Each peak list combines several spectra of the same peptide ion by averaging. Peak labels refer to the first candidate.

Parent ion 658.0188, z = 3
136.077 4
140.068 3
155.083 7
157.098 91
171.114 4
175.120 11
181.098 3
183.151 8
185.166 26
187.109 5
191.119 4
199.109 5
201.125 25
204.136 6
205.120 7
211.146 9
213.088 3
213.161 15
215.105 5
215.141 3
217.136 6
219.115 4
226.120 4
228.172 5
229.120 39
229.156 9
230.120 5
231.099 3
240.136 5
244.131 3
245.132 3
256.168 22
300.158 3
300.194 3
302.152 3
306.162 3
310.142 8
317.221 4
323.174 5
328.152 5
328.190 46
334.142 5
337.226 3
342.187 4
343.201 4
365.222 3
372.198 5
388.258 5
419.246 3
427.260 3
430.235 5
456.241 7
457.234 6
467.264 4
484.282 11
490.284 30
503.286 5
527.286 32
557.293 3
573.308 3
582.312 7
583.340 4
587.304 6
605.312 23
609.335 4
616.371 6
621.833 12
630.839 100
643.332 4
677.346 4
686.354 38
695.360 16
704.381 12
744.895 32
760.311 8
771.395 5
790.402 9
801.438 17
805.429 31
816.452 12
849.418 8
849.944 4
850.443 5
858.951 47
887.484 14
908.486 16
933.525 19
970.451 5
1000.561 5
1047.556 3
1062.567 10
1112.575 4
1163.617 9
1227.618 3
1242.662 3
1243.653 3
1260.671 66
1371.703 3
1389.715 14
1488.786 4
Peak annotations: b1 157.098, int. PT-CO 171.114, y1 175.120, int. PT-H2O 181.098, int. IV-CO 185.166, int. VD-CO 187.109, int. PT 199.109, int. TV 201.125, int. TE-H2O 213.088, int. IV 213.161, int. VD 215.105, int. LM-CO 217.136, a2 228.172, int. DI 229.120, int. DI+i 230.120, int. TE 231.099, int. LM 245.132, b2 256.168, int. DAL 300.158, y2 306.162, int. EPT-H2O 310.142, int. EPT 328.152, int. VDI 328.190, a3 343.201, y3 419.246, int. VDIV 427.260, int. PTEK 456.241, int. DIVE 457.234, y8^2 467.264, b4 484.282, y4 490.284, int. PTEKT 557.293, y10-H2O^2 573.308, y10^2 582.312, y5-H2O 587.304, y5 605.312, y11-H2O^2 621.833, y11^2 630.839, y12^2 695.360, y6 704.381, y13^2 744.895, y14^2 801.438, y7 805.429, y15-H2O^2 849.944, y15-NH3^2 850.443, y15^2 858.951, y16^2 908.486, y8 933.525, y9 1062.567, y10 1163.617, y11-H2O 1242.662, y11-NH3 1243.653, y11 1260.671, y12-H2O 1371.703, y12 1389.715, y13 1488.786
Peptide call: [Carbamyl]-LVDIVEPTEKTVDALMR - confident, 99%
Modified residues: carbamylation on the N-terminus
Molecular formula: C85H146N22O29S
Calculated monoisotopic mass: 1971.0347 Da
Bonds covered: 16 of 16
Protein match: Small ribosomal subunit protein uS10 (rpsJ, P0A7R5)
Position in protein: 73-89

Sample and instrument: The sample under study is from Escherichia coli. Note that fragmentation was by HCD.